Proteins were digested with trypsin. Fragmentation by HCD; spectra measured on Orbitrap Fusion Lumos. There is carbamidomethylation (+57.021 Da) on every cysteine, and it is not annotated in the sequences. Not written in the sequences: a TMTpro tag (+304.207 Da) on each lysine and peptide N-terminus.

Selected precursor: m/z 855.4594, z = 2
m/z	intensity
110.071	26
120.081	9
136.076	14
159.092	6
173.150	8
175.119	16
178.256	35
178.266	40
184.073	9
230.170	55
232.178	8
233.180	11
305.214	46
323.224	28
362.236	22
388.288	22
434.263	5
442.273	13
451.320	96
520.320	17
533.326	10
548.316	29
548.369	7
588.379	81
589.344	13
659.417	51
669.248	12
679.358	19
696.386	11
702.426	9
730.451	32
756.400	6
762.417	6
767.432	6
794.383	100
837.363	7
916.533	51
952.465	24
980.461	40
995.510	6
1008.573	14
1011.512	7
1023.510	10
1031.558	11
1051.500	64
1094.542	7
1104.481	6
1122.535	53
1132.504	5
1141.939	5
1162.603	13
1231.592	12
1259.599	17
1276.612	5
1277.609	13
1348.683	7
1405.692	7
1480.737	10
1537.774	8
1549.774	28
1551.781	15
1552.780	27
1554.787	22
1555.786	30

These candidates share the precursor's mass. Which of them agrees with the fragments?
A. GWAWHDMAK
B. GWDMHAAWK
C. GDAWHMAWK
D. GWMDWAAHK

GWMDWAAHK, labeled D. Per candidate, the matched b and y ions number 6 for A, 8 for B, 5 for C and 16 for D.

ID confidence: near certain, 99%
Peak annotations: Imm-H = 110.071; Imm-W = 159.092; intact tag = 305.214; b(1) = 362.236; y(1) = 451.320; a(2) = 520.320; b(2) = 548.316; y(2) = 588.379; y(3) = 659.417; b(3) = 679.358; y(4) = 730.451; b(4) = 794.383; y(5) = 916.533; a(5) = 952.465; b(5) = 980.461; a(6) = 1023.510; y(6) = 1031.558; b(6) = 1051.500; a(7) = 1094.542; b(7) = 1122.535; y(7) = 1162.603; b(8) = 1259.599; y(8) = 1348.683